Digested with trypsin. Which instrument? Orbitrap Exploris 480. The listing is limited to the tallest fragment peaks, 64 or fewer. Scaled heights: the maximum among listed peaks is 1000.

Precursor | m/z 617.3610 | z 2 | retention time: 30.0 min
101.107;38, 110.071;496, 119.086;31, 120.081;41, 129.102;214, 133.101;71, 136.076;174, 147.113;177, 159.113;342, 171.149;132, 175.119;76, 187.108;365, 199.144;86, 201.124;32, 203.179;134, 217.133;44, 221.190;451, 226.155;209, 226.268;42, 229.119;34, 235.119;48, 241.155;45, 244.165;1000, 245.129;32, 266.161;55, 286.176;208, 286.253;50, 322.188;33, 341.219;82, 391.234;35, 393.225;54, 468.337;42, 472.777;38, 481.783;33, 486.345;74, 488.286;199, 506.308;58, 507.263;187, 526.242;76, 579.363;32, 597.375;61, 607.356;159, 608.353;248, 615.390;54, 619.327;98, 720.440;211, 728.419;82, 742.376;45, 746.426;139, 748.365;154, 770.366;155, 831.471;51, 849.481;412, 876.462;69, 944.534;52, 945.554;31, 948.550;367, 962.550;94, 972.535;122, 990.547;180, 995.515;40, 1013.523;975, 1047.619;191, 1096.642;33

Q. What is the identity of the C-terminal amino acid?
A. That is arginine (R).

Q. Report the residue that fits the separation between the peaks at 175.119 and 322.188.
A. The two peaks differ by 147.069; this matches phenylalanine (F), residue mass 147.068.

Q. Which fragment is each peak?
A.
| m/z | ion |
|---|---|
| 175.12 | y1 +R |
| 322.19 | y2 +F |
| 393.23 | y3 +A |
| 506.31 | y4 +L |
| 607.36 | y5 +T |
| 720.44 | y6 +L |
| 849.48 | y7 +E |
| 948.55 | y8 +V |
| 1047.62 | y9 +V |
| 187.11 | b2 +SV |
| 286.18 | b3 +V |
| 728.42 | b7 |
| 831.47 | y7-H2O |
| 159.11 | a2 |
| 608.35 | p-H2O^2 |
| 120.08 | Imm-F |

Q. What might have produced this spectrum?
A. SVVVELTLAFR - 0.99

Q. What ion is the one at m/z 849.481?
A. m/z 849.481 is assigned as y7, that is, the last 7 residues (ELTLAFR), charge 1+.

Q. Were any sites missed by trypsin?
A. Count: 0.

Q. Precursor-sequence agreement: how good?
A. Theoretical m/z 617.3637; mass error -4.4 ppm.

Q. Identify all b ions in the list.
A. b2, b3 and b7.